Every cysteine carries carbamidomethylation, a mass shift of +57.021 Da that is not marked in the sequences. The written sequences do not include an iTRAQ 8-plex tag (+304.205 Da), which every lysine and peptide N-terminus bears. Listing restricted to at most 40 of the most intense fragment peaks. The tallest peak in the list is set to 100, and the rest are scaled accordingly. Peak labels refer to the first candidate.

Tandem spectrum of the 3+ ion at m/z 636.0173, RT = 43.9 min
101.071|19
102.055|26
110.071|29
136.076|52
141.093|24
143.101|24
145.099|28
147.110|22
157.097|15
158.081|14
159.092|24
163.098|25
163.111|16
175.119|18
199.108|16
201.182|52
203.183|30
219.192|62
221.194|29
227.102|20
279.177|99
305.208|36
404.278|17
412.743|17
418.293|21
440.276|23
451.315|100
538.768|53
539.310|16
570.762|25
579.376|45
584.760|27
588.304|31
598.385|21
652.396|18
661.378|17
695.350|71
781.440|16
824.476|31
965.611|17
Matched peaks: 451.315 y1, 598.385 y2, 824.476 y4, 412.743 y4(2+), 539.310 b2, 652.396 b3, 781.440 b4, 102.055 imm E
Peptide: SFLETAEPEFK
Confidence: 99%
Other candidates: none
PTMs: only the fixed ones; Molecular formula: C74[13C]14H136N18[15N]2O26; Monoisotopic mass: 1905.0345 Da; Mass error: -2.3 ppm; Share of listed intensity explained: 20%; Backbone bonds with an ion: 6 of 10; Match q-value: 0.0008; Source protein: AP-1 complex subunit gamma (C7M84_022542, A0A3R7MKP3); Precursor neutral mass: 1905.030 Da; Peptide ends: one end was not made by the enzyme; Order not shown by the fragments: S1-F2, T5-E7, P8-E9

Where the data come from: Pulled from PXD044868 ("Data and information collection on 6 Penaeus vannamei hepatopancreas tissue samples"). Sample species: Penaeus vannamei. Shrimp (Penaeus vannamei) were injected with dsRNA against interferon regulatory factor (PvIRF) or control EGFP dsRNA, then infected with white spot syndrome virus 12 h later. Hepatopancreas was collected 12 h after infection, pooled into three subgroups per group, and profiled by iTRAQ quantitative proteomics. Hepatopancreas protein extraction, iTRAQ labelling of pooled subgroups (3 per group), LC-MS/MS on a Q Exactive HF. Cleavage enzyme: trypsin. The instrument was Q Exactive HF.